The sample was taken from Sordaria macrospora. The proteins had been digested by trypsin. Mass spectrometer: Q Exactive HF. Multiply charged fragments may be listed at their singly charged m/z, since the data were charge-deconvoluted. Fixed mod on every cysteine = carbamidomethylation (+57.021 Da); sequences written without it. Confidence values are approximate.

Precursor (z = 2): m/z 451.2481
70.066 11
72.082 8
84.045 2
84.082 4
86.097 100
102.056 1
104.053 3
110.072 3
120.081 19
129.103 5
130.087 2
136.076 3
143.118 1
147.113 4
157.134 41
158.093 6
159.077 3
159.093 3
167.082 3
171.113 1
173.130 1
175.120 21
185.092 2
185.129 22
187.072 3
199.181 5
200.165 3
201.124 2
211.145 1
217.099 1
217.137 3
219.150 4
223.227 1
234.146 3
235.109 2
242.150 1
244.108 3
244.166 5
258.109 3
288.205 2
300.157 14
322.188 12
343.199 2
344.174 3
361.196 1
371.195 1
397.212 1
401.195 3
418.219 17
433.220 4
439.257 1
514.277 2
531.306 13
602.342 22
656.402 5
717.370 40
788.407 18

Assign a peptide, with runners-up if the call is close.
1. LADALGWR	99%

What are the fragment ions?
- 175.120: y1
- 361.196: y2
- 418.219: y3
- 531.306: y4
- 602.342: y5
- 717.370: y6
- 788.407: y7
- 185.129: b2
- 300.157: b3
- 371.195: b4
- 158.093: y1-17
- 344.174: y2-17
- 401.195: y3-17
- 514.277: y4-17
- 157.134: a2
- 343.199: a4
- 143.118: int LG-28
- 159.077: int AD-28
- 171.113: int LG
- 187.072: int AD
- 242.150: int ALG
- 244.108: int GW
- 258.109: int ADA
- 86.097: L/I immonium
- 159.093: W immonium

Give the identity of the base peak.
For m/z 86.097, the assignment is L/I immonium: the immonium ion of leucine or isoleucine.